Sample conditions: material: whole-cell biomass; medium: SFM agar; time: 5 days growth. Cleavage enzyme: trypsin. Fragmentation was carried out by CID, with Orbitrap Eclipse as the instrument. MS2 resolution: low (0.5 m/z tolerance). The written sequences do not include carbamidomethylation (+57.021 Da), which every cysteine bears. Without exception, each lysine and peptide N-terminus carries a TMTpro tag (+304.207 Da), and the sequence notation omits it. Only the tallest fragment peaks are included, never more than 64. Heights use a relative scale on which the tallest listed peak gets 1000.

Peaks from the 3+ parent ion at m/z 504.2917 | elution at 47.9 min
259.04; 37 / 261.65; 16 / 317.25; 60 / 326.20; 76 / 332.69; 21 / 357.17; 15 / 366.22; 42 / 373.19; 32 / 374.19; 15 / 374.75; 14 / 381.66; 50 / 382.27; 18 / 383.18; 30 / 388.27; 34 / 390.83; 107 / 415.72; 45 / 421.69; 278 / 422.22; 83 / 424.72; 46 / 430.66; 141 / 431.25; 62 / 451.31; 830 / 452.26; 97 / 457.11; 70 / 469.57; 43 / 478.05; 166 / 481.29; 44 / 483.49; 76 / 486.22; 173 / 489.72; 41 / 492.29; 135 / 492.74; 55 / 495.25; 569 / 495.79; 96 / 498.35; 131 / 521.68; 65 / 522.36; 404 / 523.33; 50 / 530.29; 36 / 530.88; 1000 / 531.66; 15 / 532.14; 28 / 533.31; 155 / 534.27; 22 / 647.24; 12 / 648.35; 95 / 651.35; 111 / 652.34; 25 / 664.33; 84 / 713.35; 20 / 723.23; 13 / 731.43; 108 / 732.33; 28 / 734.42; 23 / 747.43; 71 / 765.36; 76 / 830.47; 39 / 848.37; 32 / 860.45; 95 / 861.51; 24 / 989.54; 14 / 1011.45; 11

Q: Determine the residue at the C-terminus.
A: K (lysine).

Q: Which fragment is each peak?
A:
y1	451.31
y2	522.36
y3	651.35
y3++	326.20
y4++	390.83
y6++	489.72
b2	533.31
b4	731.43
b4++	366.22
b5	860.45
b5++	430.66
b6	989.54
b6++	495.25
b7++	530.88
b5-H2O++	421.69
b6-H2O++	486.22
precursor-H2O+++	498.35
y1 isotope	452.26
y2 isotope	523.33
b2 isotope	534.27
y3 isotope	652.34
b4 isotope	732.33
b5 isotope	861.51

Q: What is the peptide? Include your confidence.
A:
1. VEPTEEAK - secure, 99%

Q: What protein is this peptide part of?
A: DNA-directed RNA polymerase subunit beta' (rpoC, A0ABY3WDV2), residues 1260 to 1267.

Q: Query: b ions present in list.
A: b2, b4, b5, b6 and b7.